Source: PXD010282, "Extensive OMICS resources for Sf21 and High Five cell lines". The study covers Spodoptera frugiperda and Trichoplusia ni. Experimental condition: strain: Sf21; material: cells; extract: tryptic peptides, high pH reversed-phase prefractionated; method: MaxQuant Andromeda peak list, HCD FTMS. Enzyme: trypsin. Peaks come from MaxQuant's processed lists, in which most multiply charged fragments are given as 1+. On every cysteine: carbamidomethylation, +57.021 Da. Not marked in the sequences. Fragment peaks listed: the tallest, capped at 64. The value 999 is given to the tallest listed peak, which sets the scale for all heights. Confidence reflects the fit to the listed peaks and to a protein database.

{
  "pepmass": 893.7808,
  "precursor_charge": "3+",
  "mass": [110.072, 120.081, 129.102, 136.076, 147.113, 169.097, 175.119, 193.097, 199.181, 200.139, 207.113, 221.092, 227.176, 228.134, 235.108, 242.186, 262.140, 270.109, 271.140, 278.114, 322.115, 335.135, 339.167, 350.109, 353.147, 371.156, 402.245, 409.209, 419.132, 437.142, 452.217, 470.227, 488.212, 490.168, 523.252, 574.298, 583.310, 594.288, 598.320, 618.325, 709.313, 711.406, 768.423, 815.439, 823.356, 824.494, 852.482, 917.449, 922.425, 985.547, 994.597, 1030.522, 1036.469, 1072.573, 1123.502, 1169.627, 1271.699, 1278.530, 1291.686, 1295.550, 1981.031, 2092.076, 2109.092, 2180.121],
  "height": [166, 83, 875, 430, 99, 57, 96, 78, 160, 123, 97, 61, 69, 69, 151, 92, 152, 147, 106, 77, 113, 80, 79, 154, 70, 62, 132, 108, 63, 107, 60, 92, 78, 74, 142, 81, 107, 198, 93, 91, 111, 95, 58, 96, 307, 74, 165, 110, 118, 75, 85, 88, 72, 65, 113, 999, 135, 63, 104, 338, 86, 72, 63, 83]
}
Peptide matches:
1. ILKPGDTVLGYNIGDSNVNDANFDK, near certain, 99%
Formula: C117H183N31O41
Share of listed intensity explained: 48%
Bonds covered: 15 of 24
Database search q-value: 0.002
Observed mass: 2678.321 Da
Stretches of unproven order: K3-V8, L9-G10, Y11-N12, G14-D15
Assignments:
- 129.102: y1-H2O
- 136.076: Imm-Y
- 1295.550: y12
- 823.356: y7
- 594.288: y5
- 199.181: a2
- 262.140: y2
- 270.109: int PGD
- 523.252: y4
- 1271.699: b12
- 922.425: y8
- 1123.502: y10
- 709.313: y6
- 409.209: y3
- 583.310: int PGDTVL
- 147.113: y1
- 470.227: int PGDTV
- 994.597: b10
- 120.081: Imm-F
- 335.135: int GYN
- 824.494: b8
- 1036.469: y9
- 227.176: b2
- 1278.530: y12-NH3
- 371.156: int PGDT